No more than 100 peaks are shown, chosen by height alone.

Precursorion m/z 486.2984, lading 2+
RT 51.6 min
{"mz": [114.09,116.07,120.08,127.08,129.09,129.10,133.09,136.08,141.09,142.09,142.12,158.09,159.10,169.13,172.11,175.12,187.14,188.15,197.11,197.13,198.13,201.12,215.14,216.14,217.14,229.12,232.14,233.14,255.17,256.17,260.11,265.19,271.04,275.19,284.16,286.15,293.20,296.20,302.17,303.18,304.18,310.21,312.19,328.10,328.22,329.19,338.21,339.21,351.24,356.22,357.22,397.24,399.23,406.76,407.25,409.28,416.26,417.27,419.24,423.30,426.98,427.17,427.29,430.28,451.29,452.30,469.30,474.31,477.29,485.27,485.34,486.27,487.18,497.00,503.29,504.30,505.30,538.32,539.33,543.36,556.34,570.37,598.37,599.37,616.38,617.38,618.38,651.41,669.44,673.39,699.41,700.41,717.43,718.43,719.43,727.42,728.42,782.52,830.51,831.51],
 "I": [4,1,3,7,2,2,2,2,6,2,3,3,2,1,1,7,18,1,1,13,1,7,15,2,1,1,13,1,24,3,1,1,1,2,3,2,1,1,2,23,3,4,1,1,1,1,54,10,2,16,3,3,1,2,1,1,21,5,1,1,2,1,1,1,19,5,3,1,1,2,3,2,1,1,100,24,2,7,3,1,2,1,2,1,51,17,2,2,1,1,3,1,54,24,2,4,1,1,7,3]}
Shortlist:
1. [+42.0106]-VITLSLAGR (99%)
Calculated mass: 970.5811 Da
Mass error: +1.1 ppm
Matched intensity: 89%
Bond coverage: 8 of 8
From protein: Copine-2 (CPNE2, Q96FN4)
Protein positions: 156-164
Species: Homo sapiens
Measured neutral mass: 970.582 Da
Residues whose order the peaks leave open: none
Ions assigned:
  114.09 a1
  142.09 b1
  158.09 y1-NH3
  175.12 y1
  187.14 IT-CO internal
  188.15 IT-CO internal M+1
  197.13 IT-H2O internal
  198.13 IT-H2O internal M+1
  201.12 LS internal
  215.14 IT internal
  216.14 IT internal M+1
  232.14 y2
  233.14 y2 M+1
  255.17 b2
  256.17 b2 M+1
  284.16 TLS-H2O internal
  286.15 y3-NH3
  302.17 TLS internal
  303.18 y3
  304.18 y3 M+1
  328.22 a3
  338.21 b3-H2O
  339.21 b3-H2O M+1
  356.22 b3
  357.22 b3 M+1
  399.23 y4-NH3
  406.76 y8-H2O^2
  416.26 y4
  417.27 y4 M+1
  451.29 b4-H2O
  452.30 b4-H2O M+1
  469.30 b4
  477.29 parent-H2O^2
  503.29 y5
  504.30 y5 M+1
  505.30 y5 M+2
  538.32 b5-H2O
  539.33 b5-H2O M+1
  556.34 b5
  598.37 y6-H2O
  616.38 y6
  617.38 y6 M+1
  618.38 y6 M+2
  651.41 b6-H2O
  699.41 y7-H2O
  717.43 y7
  718.43 y7 M+1
  719.43 y7 M+2
  830.51 y8
  831.51 y8 M+1

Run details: The biological material was derived from Homo sapiens. Protease: trypsin. Dissociation method: HCD.